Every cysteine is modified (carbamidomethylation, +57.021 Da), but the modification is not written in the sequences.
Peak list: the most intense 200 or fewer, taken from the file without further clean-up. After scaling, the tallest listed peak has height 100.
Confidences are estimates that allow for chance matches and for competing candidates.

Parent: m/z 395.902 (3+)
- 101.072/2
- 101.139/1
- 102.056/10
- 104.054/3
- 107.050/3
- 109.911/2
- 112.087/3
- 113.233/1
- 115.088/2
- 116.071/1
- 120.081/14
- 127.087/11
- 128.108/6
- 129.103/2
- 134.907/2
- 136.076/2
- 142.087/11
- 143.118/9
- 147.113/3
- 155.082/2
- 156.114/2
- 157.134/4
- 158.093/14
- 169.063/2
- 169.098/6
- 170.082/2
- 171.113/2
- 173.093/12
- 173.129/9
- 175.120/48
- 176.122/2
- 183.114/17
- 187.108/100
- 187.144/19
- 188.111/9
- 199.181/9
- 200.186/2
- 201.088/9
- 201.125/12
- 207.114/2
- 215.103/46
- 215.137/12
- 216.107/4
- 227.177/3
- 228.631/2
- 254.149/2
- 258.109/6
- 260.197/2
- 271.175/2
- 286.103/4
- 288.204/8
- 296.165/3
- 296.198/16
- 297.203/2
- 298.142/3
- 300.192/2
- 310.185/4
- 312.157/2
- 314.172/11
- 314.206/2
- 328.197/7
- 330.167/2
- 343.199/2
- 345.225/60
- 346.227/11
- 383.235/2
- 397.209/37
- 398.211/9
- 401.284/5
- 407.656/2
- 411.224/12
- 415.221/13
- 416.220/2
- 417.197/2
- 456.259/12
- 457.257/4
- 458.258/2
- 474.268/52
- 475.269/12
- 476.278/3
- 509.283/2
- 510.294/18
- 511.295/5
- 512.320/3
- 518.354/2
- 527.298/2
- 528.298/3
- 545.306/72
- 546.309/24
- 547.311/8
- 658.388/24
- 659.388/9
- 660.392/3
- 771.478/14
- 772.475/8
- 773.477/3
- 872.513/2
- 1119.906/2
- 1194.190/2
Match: DVVTLLAEGLR, very strong
Modifications: none; Formula: C52H92N14O17; Calculated mass: 1184.6765 Da; Bonds covered: 9 of 10; Organism: Homo sapiens; Precursor neutral mass: 1184.684 Da; Order taken from the database: D1-V2
Peak identities: Imm-E at 102.056, Imm-R-NH3 at 112.087, int(GL-CO) at 143.118, y(1)-NH3 at 158.093, int(GL) at 171.113, int(AE-CO) at 173.093, int(VT-CO) at 173.129, y(1) at 175.120, y(1) iso1 at 176.122, int(VT-H2O) at 183.114, a(2) at 187.108, int(TL-CO) at 187.144, a(2) iso1 at 188.111, int(LL-CO) at 199.181, int(LL-CO) iso1 at 200.186, int(AE) at 201.088, int(VT) at 201.125, b(2) at 215.103, int(TL) at 215.137, b(2) iso1 at 216.107, int(LL) at 227.177, y(4)-H2O++ at 228.631, int(AEG) at 258.109, y(2)-NH3 at 271.175, y(2) at 288.204, b(3)-H2O at 296.165, int(VTL-H2O) at 296.198, int(VTL-H2O) iso1 at 297.203, int(VVT) at 300.192, b(3) at 314.172, int(VTL) at 314.206, y(3)-NH3 at 328.197, y(3) at 345.225, y(3) iso1 at 346.227, b(4) at 415.221, b(4) iso1 at 416.220, y(4)-H2O at 456.259, y(4) at 474.268, y(4) iso1 at 475.269, b(5)-H2O at 510.294, b(5)-H2O iso1 at 511.295, y(5)-H2O at 527.298, y(5) at 545.306, y(5) iso1 at 546.309, y(5) iso2 at 547.311, y(6) at 658.388, y(6) iso1 at 659.388, y(6) iso2 at 660.392, y(7) at 771.478, y(7) iso1 at 772.475, y(7) iso2 at 773.477

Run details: The sample originates from Homo sapiens. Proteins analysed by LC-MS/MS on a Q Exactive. The proteins were cleaved with trypsin. Peptide fragmentation: HCD.